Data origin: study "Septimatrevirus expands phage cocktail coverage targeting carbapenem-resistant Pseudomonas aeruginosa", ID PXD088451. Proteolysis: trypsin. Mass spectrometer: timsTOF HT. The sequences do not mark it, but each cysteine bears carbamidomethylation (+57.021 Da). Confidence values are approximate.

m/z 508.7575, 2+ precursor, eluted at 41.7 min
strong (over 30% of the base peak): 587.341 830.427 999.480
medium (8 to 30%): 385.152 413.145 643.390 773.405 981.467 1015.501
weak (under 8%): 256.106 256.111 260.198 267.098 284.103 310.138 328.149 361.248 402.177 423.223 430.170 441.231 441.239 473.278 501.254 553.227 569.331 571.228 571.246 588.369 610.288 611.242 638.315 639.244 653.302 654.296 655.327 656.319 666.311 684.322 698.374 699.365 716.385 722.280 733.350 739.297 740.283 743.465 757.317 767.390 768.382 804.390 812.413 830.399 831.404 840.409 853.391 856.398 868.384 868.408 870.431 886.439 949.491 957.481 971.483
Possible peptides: {"WGGEPETIK": "99%"}
Modified residues: none
Precursor error: +2.9 ppm
Backbone bonds with an ion: 6 of 8
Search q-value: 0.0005
Observed mass: 1015.500 Da
Fragment ions: 260.20 -> y2, 361.25 -> y3, 587.34 -> y5, 716.39 -> y6, 773.41 -> y7, 830.43 -> y8, 430.17 -> b4, 757.32 -> b7, 569.33 -> y5-H2O, 698.37 -> y6-H2O, 812.41 -> y8-H2O, 402.18 -> a4, 310.14 -> PET-H2O internal, 328.15 -> PET internal, 441.24 -> PETI internal